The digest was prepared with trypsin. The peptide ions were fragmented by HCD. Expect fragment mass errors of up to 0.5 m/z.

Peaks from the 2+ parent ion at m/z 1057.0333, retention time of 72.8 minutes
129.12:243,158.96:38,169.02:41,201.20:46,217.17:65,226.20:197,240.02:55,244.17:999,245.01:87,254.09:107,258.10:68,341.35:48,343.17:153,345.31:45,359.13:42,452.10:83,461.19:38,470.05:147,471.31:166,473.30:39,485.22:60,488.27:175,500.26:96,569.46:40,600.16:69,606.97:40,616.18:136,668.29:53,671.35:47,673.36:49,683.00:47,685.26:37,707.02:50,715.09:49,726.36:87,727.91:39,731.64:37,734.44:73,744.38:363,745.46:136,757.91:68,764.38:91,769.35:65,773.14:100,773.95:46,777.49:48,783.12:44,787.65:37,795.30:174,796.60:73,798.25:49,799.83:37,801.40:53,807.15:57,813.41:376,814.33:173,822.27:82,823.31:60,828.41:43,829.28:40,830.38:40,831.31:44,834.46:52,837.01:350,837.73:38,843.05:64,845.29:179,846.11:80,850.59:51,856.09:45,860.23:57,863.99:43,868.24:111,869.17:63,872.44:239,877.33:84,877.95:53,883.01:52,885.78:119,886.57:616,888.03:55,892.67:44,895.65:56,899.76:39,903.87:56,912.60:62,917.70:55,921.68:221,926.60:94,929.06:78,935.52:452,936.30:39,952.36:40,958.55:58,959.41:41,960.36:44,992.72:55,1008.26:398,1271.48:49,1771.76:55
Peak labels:
m/z 343.17: y3
m/z 471.31: y5
m/z 600.16: y6
m/z 671.35: y7
m/z 845.29: y9
m/z 958.55: y10
m/z 685.26: y13++
m/z 877.95: y16++
m/z 921.68: y17++
m/z 158.96: b2
m/z 359.13: b4
m/z 488.27: b5
m/z 616.18: b6
m/z 744.38: b7
m/z 885.78: b17++
m/z 129.12: y1-H2O
m/z 226.20: y2-H2O
m/z 828.41: y9-NH3
m/z 1271.48: y13-H3PO4
m/z 764.38: y15-H3PO4++
m/z 872.44: y17-H3PO4++
m/z 929.06: y18-H3PO4++
m/z 254.09: b3-H2O
m/z 470.05: b5-H2O
m/z 726.36: b7-H2O
m/z 773.14: b15-H3PO4++
m/z 801.40: b16-H3PO4++
m/z 837.01: b17-H3PO4++
m/z 1771.76: b18-H3PO4
m/z 886.57: b18-H3PO4++
m/z 926.60: b18-H2O++
m/z 244.17: y2 or a3
m/z 813.41: b8-H3PO4 or y15++
m/z 1008.26: p-H3PO4++
m/z 745.46: b7 13C
m/z 846.11: y9 13C
m/z 959.41: y10 13C
Proposed peptide: ASLSEKKS[Phospho]PFLSSAEGAVPK
Certainty: uncertain, 50%